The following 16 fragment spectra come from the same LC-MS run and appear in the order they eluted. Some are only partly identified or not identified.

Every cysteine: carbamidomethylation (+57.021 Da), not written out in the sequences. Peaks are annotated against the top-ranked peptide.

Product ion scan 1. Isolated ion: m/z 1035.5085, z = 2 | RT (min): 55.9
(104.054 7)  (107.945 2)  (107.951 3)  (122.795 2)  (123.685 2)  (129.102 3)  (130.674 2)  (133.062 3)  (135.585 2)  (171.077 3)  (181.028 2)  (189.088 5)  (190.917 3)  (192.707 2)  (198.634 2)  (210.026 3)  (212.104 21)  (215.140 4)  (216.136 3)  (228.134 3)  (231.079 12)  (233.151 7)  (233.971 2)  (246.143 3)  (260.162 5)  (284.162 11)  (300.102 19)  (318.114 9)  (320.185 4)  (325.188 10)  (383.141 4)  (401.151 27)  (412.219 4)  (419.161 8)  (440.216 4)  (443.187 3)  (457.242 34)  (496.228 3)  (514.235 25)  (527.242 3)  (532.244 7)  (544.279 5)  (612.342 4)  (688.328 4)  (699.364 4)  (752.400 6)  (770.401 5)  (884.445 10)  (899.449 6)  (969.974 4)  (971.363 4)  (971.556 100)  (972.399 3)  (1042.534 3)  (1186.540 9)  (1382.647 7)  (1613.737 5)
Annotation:
y1 +N 133.062
y2 +I 246.143
y4 +PN 457.242
y5 +S 544.279
y7 +GS 688.328
y9 +PV 884.445
b2 +SK 216.136
b6 612.342
b7 +S 699.364
b8 +A 770.401
b9 +E 899.449
b12 +GTE 1186.540
b17 1613.737
y2-H2O 228.134
y4-NH3 440.216
y5-NH3 527.242
b8-H2O 752.400
internal PNI 325.188
internal KEGP 412.219
Proposed peptide: SKEGPLSAEGTEPVGSSPNIN 0.99
Intensity explained: 27%
Cleavage: one end was not made by the enzyme
Stretches of unproven order: S1-K2, E3-L6, G10-E12, P13-V14, G15-S16, P18-N19

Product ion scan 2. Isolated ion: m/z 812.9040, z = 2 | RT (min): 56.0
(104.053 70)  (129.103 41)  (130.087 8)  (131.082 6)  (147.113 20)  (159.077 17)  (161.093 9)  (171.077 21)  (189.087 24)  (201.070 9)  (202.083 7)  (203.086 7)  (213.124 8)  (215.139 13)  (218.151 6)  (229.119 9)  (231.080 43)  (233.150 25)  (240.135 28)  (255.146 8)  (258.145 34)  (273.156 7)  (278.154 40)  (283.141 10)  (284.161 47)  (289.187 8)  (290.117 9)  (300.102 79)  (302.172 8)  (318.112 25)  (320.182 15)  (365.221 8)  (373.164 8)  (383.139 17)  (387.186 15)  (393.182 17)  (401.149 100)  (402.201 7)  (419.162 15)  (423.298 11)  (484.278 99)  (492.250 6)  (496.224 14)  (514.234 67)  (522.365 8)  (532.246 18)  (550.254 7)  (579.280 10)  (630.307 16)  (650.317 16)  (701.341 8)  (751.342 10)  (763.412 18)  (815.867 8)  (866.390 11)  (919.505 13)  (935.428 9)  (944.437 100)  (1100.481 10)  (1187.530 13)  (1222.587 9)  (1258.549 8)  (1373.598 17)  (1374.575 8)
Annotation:
y1 +K 147.113
y2 +A 218.151
y3 +A 289.187
y8 763.412
y10 +GV 919.505
b3 +GGS 202.083
b5 +VT 402.201
y1-H2O 129.103
y1-NH3 130.087
b4-H2O 283.141
Proposed peptide: GGSVTSTDGVGGNVFAAK picked at isotope +1 0.90
Intensity explained: 10%
Stretches of unproven order: G1-S3, V4-T5, S6-D8, G9-V10, G11-F15

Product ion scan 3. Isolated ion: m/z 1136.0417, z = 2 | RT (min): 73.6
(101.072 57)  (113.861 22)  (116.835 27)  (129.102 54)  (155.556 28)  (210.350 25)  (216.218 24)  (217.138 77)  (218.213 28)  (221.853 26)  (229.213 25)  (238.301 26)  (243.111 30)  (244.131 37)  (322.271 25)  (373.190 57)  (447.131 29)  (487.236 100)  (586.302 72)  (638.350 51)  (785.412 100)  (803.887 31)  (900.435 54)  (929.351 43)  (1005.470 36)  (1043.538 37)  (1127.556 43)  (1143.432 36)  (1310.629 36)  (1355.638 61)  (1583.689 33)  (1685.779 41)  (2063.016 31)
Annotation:
y5 638.350
y6 +F 785.412
y7 +D 900.435
y9 +QV 1127.556
y12 +GNG 1355.638
b3 +MIQ 373.190
b4 +N 487.236
b5 +V 586.302
y1-H2O 129.102
a2 217.138
imm. Q 101.072
Proposed peptide: MIQNVDVDGNGQVDFSEFKK picked at isotope +1 0.90
Intensity explained: 52%
Stretches of unproven order: M1-Q3, D6-D8, G9-G11, Q12-V13, S16-K20

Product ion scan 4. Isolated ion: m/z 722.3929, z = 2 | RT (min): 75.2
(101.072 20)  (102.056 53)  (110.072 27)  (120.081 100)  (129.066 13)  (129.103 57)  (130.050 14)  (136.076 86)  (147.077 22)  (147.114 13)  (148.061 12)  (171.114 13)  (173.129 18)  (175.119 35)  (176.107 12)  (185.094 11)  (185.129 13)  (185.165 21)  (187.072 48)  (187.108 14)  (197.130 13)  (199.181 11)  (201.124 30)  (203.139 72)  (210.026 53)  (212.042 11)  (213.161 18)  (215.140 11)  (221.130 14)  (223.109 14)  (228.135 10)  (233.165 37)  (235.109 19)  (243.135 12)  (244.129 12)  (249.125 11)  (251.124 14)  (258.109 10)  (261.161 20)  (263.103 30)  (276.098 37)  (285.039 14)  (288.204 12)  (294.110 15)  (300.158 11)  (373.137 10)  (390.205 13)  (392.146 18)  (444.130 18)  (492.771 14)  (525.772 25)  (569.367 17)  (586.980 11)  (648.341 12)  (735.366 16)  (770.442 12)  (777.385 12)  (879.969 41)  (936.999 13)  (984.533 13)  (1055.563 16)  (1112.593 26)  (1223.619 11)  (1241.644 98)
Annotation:
y2 +IA 203.139
b5 569.367
b8 +GGS 770.442
b10 +VD 984.533
b10++ 492.771
b11 +A 1055.563
b12 +G 1112.593
b13 +E 1241.644
y2-H2O 185.129
b13-H2O 1223.619
imm. E 102.056
Proposed peptide: KLDVLGGSVDAGEIA 0.80

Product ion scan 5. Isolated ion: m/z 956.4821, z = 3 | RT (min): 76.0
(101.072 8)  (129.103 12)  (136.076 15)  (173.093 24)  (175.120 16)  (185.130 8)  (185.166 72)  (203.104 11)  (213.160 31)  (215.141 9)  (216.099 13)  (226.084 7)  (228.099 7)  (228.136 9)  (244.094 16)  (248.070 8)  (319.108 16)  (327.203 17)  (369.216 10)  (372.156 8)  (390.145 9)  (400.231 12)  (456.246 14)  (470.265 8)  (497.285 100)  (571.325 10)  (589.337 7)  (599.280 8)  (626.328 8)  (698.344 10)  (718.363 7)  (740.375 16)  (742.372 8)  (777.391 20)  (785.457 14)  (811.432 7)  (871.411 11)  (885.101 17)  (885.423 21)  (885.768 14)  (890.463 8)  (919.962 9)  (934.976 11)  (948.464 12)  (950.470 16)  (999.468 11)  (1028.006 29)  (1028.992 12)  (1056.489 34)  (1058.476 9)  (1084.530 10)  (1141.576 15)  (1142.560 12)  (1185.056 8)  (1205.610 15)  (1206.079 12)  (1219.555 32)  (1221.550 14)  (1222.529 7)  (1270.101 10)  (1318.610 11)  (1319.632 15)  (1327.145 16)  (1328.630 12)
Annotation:
y1 +R 175.120
y3 +PQ 400.231
y4 +P 497.285
y5 +E 626.328
b18-NH3++ 999.468
imm. Q 101.072
Proposed peptide: EVLAVELSKDTDEEDNVQPKEPPQR picked at isotope +2 0.60

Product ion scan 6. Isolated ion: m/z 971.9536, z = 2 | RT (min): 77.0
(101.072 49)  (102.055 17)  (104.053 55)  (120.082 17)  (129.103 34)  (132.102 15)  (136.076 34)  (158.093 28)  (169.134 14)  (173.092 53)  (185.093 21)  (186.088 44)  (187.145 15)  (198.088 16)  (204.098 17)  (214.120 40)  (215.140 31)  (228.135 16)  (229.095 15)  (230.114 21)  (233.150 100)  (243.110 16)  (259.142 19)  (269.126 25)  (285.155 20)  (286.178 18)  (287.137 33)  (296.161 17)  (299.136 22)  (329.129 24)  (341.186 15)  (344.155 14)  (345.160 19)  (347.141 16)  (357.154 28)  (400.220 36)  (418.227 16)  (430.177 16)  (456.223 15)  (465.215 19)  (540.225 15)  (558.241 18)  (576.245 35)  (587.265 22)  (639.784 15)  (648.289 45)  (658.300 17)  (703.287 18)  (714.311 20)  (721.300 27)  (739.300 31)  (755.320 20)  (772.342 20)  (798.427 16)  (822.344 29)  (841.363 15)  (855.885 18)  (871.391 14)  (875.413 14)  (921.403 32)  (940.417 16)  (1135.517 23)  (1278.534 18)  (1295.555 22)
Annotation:
y1 +L 132.102
y2 +T 233.150
y4 +NA 418.227
b4 347.141
b6 +TQ 576.245
b7 +Y 739.300
b12 1295.555
y2-H2O 215.140
y3-H2O 286.178
y4-H2O 400.220
b4-H2O 329.129
b5-H2O 430.177
b6-H2O 558.241
b7-H2O 721.300
b8-H2O 822.344
b9-H2O 921.403
b12-NH3 1278.534
internal NAT-H2O 269.126
internal VNA 285.155
internal NAT 287.137
internal MVN 345.160
internal NNQ 357.154
internal VNNQ 456.223
imm. Q 101.072
imm. M 104.053
imm. Y 136.076
Proposed peptide: MGGTTQYTVNNQMVNATL 0.90
Intensity explained: 49%
Cleavage: one end was not made by the enzyme
Stretches of unproven order: M1-T4, T5-Q6, T8-Q12, M13-V14, N15-A16

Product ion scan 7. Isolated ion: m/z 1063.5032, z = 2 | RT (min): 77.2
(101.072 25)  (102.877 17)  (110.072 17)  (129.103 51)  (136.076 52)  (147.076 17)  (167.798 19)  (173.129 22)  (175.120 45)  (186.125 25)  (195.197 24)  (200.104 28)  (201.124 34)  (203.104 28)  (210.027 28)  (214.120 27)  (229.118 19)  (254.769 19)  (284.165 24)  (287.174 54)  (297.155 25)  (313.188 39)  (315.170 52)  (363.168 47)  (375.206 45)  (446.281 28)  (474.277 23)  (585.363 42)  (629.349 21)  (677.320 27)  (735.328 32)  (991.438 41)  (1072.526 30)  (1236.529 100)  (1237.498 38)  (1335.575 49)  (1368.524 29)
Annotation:
y1 +R 175.120
y6 735.328
y8 +QQ 991.438
y10 +NM 1236.529
y11 +V 1335.575
b4 315.170
b7 +YAQ 677.320
b4-H2O 297.155
a4 287.174
internal AQL 313.188
internal YAQ 363.168
imm. Q 101.072
imm. Y 136.076
Proposed peptide: SGGIYAQLVNMQQNTDTER picked at isotope +1 0.90
Intensity explained: 47%
Stretches of unproven order: S1-I4, Y5-Q7, N10-M11, N14-E18

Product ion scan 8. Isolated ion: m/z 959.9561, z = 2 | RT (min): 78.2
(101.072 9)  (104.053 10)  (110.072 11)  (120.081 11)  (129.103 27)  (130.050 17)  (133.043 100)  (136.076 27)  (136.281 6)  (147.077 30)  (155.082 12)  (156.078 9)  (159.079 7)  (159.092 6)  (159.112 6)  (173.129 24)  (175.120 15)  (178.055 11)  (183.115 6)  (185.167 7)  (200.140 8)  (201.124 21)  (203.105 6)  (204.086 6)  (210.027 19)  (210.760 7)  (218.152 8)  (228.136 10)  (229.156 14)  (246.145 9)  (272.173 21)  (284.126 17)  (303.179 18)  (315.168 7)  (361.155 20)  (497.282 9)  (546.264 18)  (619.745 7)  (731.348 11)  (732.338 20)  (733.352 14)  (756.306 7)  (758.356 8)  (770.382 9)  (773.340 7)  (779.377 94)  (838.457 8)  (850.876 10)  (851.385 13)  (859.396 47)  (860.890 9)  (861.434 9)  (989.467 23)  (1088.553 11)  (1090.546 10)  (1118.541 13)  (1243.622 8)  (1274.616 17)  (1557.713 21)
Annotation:
y1 +R 175.120
y2 +Q 303.179
y4 +NE 546.264
y5 +W 732.338
y8 +VEK 1088.553
y9 +W 1274.616
y12++ +PGE 779.377
y13++ +C 859.396
b2 +SL 201.124
b3 +C 361.155
y12-H2O++ 770.382
y13-NH3++ 850.876
b2-H2O 183.115
a2 173.129
internal PGE 284.126
imm. Q 101.072
imm. C(cam) 133.043
imm. W 159.092
y13-NH3++ 13C 851.385
Proposed peptide: SLCPGEWVEKWNEQR picked at isotope +1 0.99
Intensity explained: 50%
Stretches of unproven order: S1-L2, P4-E6, V8-K10, N12-E13

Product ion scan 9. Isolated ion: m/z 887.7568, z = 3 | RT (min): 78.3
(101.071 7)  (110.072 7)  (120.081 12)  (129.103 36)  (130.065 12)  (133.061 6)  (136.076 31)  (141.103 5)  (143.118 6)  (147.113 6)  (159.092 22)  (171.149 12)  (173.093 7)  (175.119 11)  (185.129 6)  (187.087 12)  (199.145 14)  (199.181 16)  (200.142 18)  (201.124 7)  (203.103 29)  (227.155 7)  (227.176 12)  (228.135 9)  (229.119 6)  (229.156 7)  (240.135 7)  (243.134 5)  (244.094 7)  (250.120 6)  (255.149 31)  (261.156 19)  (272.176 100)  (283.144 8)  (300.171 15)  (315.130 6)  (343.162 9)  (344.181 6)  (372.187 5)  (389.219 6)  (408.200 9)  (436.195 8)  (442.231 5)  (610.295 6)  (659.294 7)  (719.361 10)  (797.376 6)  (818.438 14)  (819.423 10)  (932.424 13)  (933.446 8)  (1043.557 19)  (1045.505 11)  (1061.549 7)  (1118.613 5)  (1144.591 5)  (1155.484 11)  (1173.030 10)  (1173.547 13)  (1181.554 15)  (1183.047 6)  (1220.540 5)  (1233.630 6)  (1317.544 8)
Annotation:
y1 +N 133.061
y2 +K 261.156
y3 +Q 389.219
y21++ 1181.554
b2 +WI 300.171
y3-NH3 372.187
y14-H2O++ 797.376
y21-NH3++ 1173.030
b7-NH3++ 408.200
a2 272.176
internal PSNH 436.195
imm. Q 101.071
imm. H 110.072
imm. F 120.081
imm. Y 136.076
imm. W 159.092
Proposed peptide: WIPSNHPFATTSNYIDEDLAQKN 0.90
Intensity explained: 36%
Cleavage: one end was not made by the enzyme
Stretches of unproven order: W1-I2, P3-A20

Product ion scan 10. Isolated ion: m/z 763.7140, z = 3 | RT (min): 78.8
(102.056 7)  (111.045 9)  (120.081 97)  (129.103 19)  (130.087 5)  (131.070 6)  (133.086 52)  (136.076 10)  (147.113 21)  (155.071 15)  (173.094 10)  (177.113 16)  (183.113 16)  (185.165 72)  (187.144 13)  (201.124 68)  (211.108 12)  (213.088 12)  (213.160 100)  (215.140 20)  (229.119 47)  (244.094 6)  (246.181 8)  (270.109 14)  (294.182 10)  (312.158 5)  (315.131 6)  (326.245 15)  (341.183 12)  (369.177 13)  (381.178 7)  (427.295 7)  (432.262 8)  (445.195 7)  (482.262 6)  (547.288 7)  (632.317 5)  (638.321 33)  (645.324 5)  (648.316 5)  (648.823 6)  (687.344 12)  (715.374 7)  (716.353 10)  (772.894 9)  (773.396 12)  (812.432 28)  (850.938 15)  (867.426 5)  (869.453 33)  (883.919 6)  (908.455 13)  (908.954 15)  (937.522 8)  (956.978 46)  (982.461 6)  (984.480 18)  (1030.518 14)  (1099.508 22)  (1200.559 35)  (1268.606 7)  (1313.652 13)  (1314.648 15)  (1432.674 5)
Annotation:
y1 +K 147.113
y2 +F 294.182
y7 867.426
y8 +D 982.461
y12++ 716.353
y13++ +L 772.894
y15++ +GV 850.938
y16++ +D 908.455
y17++ +P 956.978
y17+++ 638.321
y18++ +F 1030.518
y18+++ 687.344
b2 +EV 229.119
y1-H2O 129.103
y1-NH3 130.087
b2-H2O 211.108
b12-NH3++ 645.324
a1 102.056
a2 201.124
internal PDG 270.109
internal PDGV 369.177
internal PDGVL 482.262
imm. F 120.081
imm. Y 136.076
y13++ 13C 773.396
y16++ 13C 908.954
Proposed peptide: EVFPDGVLYASKDSHYSVFK picked at isotope +1 0.99
Intensity explained: 45%
Stretches of unproven order: E1-V2, G6-V7, Y9-K12, S14-V18

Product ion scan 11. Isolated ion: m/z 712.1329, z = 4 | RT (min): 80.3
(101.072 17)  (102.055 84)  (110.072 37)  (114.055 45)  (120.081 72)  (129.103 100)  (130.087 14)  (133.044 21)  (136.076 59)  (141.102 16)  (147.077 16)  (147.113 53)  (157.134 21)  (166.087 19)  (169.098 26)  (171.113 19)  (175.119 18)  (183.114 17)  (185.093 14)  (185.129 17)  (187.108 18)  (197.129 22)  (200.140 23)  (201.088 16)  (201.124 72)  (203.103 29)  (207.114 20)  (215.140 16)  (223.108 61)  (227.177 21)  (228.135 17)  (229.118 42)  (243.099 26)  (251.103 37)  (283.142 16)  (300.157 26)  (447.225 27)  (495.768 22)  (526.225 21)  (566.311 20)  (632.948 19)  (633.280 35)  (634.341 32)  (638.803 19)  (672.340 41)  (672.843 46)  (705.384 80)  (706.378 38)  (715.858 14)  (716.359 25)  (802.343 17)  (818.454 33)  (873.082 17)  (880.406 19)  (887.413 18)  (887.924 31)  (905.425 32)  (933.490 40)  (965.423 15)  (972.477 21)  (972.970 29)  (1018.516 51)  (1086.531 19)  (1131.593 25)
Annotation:
y1 +K 147.113
y6 634.341
y7 +A 705.384
y8 +I 818.454
y9 +D 933.490
y13++ 672.340
y14++ +S 715.858
b2 +SY 251.103
b8 905.425
b9 +I 1018.516
b10 +I 1131.593
b10++ 566.311
y1-H2O 129.103
y1-NH3 130.087
b8-H2O 887.413
a2 223.108
internal PAN 283.142
internal DIA 300.157
internal PANQD 526.225
imm. Q 101.072
imm. E 102.055
imm. Y 136.076
y13++ 13C 672.843
y14++ 13C 716.359
Proposed peptide: SYVEKPNSIILAVSPANQDIATSDAIK picked at isotope +1 0.90
Intensity explained: 48%
Stretches of unproven order: S1-Y2, V3-S8, L11-V13, P15-Q18, T22-I26

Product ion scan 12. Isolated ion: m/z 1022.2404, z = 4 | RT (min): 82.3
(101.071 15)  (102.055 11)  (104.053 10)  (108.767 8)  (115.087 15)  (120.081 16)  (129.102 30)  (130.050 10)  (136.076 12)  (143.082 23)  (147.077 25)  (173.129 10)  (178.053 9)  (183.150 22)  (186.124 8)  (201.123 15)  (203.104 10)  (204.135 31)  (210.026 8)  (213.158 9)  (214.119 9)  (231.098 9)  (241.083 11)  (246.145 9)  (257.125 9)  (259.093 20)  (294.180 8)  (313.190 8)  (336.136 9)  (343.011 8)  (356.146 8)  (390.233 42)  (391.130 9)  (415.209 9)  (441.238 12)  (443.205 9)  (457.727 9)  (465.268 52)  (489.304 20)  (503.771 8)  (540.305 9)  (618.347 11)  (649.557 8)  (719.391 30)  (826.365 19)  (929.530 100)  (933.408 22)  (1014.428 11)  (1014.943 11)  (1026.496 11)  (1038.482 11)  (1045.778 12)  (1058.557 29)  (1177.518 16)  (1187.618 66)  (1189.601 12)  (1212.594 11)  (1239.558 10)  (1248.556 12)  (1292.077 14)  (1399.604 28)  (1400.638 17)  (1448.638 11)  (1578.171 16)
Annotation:
y2 +GK 204.135
y4 +SV 390.233
y5 +V 489.304
y6 +E 618.347
y7 +T 719.391
y9 +PI 929.530
y9++ 465.268
y11 +EE 1187.618
b2 +AA 143.082
b4 +GG 257.125
b5 +W 443.205
y1-H2O 129.102
y2-H2O 186.124
b23-NH3++ 1239.558
a2 115.087
a5 415.209
internal TE-CO 203.104
internal GGV 214.119
internal TE 231.098
internal EE-H2O 241.083
internal EE 259.093
internal EEP 356.146
internal EPIT 441.238
internal PITEV 540.305
imm. E 102.055
Proposed peptide: AAGGWTEVSELDKIHPSVEEEDDSTGGVEEPITEVSVGK picked at isotope +3 0.90
Intensity explained: 53%
Stretches of unproven order: T6-V28, P31-I32, S36-V37, G38-K39

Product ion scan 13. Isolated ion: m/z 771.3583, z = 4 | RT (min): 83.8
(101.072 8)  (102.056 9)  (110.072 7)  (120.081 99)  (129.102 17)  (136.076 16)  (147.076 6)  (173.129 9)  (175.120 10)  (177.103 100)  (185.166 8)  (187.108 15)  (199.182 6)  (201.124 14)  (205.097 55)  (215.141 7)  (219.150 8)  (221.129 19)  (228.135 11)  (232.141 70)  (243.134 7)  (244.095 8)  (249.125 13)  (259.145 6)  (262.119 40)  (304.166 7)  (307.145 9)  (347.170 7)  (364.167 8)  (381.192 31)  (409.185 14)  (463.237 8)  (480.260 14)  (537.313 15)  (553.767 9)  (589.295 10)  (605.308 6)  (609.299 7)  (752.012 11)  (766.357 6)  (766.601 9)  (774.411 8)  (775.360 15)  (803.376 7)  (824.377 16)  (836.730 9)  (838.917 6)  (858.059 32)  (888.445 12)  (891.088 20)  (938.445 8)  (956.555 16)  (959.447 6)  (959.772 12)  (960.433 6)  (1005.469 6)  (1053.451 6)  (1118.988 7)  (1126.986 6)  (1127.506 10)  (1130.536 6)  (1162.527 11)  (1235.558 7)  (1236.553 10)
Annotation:
y1 +R 175.120
y2 +G 232.141
y3 +D 347.170
y5 +EL 589.295
y7 +GK 774.411
y8 +N 888.445
y10++ +SM 553.767
y11 +E 1235.558
y15++ 838.917
y18++ +N(+0.98)AM(+15.99) 1005.469
y20++ +DE 1127.506
y20+++ 752.012
y22++ +FA 1236.553
y26+++ 959.447
b2 +GF 205.097
b3 +G 262.119
b4 +F 409.185
b6 +VT 609.299
y20-NH3++ 1118.988
b10-H2O 1053.451
a2 177.103
a4 381.192
precursor-H2O++++ 766.357
precursor-NH3++++ 766.601
internal VT-CO 173.129
internal VT 201.124
internal IE-CO 215.141
internal TF-CO 221.129
internal IE 243.134
internal TF 249.125
internal GFV 304.166
imm. E 102.056
imm. F 120.081
Proposed peptide: GFGFVTFADEN(+0.98)AM(+15.99)KEAIESMNGKELDGR picked at isotope +2 0.85
Intensity explained: 65%
Stretches of unproven order: G1-F2, V5-T6, F7-A8, D9-E10, N11-M13, K14-I17, S19-M20, G22-K23, E24-L25

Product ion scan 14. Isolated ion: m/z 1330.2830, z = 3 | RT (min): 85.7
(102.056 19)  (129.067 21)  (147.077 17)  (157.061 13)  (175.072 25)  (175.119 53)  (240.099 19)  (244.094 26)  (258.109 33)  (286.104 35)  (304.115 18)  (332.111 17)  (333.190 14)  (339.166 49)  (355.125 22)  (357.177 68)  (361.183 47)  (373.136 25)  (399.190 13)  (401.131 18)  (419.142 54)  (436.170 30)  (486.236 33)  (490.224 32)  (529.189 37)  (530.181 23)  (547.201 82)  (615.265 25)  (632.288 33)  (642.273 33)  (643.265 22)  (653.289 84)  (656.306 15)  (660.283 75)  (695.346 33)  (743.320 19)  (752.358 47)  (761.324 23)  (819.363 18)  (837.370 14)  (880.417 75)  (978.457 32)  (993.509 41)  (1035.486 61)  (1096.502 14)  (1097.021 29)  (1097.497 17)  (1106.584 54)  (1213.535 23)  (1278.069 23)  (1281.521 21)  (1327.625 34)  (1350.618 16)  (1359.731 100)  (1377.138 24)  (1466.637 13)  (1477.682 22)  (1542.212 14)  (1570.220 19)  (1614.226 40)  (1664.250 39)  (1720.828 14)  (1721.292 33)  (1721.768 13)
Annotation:
y1 +R 175.119
y3 +SA 333.190
y6 +NTF 695.346
y9 +PAD 978.457
y10 +G 1035.486
y13 +SEV 1350.618
y21++ 1096.502
y23++ +SF 1213.535
y24++ +E 1278.069
y25++ +V 1327.625
y26++ +V 1377.138
y30++ 1570.220
y32++ +TS 1664.250
y33++ +I 1720.828
b2 +SS 175.072
b3 +E 304.115
b4 +D 419.142
b5 +Q 547.201
b6 +I 660.283
b7 +T 761.324
y6-H2O++ 339.166
b2-H2O 157.061
b3-H2O 286.104
b4-H2O 401.131
b5-H2O 529.189
b5-NH3 530.181
b6-H2O 642.273
b6-NH3 643.265
b7-H2O 743.320
a2 147.077
a6 632.288
internal DQ 244.094
internal SED 332.111
internal EDQ-H2O 355.125
internal DQI 357.177
internal EDQ 373.136
imm. E 102.056
Proposed peptide: SSEDQITSGESIVVESFGTDKPLDDSEVGPADNTFSAR picked at isotope +2 0.90
Intensity explained: 56%
Stretches of unproven order: G9-I12, S16-F17, G18-D25, S26-V28, P30-D32, N33-F35, S36-A37

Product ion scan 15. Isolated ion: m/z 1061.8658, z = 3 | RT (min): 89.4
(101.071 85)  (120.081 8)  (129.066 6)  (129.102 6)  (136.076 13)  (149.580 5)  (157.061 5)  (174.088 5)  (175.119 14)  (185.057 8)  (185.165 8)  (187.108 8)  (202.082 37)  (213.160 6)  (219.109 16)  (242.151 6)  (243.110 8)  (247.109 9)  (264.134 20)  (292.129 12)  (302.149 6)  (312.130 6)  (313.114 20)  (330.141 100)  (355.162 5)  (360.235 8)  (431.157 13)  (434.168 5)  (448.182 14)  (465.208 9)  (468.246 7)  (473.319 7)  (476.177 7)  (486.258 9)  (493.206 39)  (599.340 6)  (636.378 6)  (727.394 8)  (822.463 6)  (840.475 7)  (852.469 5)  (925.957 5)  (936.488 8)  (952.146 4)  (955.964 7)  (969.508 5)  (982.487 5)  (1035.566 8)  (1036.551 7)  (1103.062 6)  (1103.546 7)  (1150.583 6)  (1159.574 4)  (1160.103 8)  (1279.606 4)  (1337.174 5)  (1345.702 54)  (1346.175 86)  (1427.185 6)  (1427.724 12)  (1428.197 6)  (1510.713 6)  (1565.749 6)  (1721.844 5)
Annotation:
y1 +R 175.119
y3 +GK 360.235
y4 +L 473.319
y5 +Y 636.378
y6 +W 822.463
y7 +N 936.488
y8 +V 1035.566
y9 +D 1150.583
y13 1565.749
y15 +GV 1721.844
y16++ +E 925.957
y17++ +I 982.487
y19++ +IQ 1103.062
y24++ 1345.702
b2 +SN 202.082
b3 +Q 330.141
b4 +Y 493.206
y24-NH3++ 1337.174
b2-NH3 185.057
b3-H2O 312.130
b3-NH3 313.114
b4-NH3 476.177
a2 174.088
a3 302.149
a4 465.208
internal IQ 242.151
internal NQ 243.110
internal QY-CO 264.134
internal QY 292.129
internal PSTSL 486.258
internal PSTSLI 599.340
imm. Q 101.071
imm. Y 136.076
Proposed peptide: SNQYPSTSLIQIEGVNTAEDVNWYLGKR picked at isotope +1 0.85 / SNQYPSTSLIQ(+0.98)IEGVNTAEDVNWYLGKR 0.15
The extra dalton could be deamidation or an isotope peak.
Intensity explained: 64%
Stretches of unproven order: S1-N2, P5-L9, I10-Q11, G14-V15, N16-E19, G26-K27

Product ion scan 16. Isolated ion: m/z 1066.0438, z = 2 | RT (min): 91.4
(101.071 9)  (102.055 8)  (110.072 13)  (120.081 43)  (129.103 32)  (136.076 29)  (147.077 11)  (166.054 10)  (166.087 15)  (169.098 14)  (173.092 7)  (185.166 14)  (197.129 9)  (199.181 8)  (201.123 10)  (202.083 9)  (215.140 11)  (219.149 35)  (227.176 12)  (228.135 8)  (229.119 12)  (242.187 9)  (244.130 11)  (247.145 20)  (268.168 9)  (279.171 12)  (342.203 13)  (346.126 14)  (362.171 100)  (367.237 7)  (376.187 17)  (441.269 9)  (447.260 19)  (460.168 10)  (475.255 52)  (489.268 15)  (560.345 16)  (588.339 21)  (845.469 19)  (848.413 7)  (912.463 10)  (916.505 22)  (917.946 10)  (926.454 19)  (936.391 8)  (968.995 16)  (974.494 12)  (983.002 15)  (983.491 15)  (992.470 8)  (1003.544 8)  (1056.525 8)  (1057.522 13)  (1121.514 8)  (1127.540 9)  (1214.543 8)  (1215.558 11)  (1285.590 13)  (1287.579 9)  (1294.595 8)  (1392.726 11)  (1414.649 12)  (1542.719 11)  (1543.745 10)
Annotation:
y1 +F 166.087
y2 +L 279.171
y9 1127.540
y11 +AS 1285.590
y12 +E 1414.649
y13 +K 1542.719
b2 +VF 247.145
b3 +D 362.171
b4 +L 475.255
b5 +L 588.339
b7 +KE 845.469
b8 +A 916.505
b9 +S 1003.544
b12 +NKF 1392.726
b16++ 926.454
b17++ +L 983.002
b16-NH3++ 917.946
b17-NH3++ 974.494
a2 219.149
a4 447.260
a5 560.345
precursor-H2O++ 1056.525
internal LL-CO 199.181
internal DL-CO 201.123
internal SN 202.083
internal LL 227.176
internal DL 229.119
internal LK 242.187
internal DLL 342.203
internal SEE 346.126
internal FDL 376.187
internal NSEE 460.168
internal FDLL 489.268
imm. E 102.055
imm. F 120.081
Proposed peptide: VFDLLKEASNKFNSEELF picked at isotope +1 0.99
Intensity explained: 65%
Stretches of unproven order: V1-F2, N10-F12, N13-E16

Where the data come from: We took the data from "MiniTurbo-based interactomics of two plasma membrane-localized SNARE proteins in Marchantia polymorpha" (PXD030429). Species: Marchantia polymorpha. The proteins underwent trypsin digestion. Acquired on Q Exactive with HCD.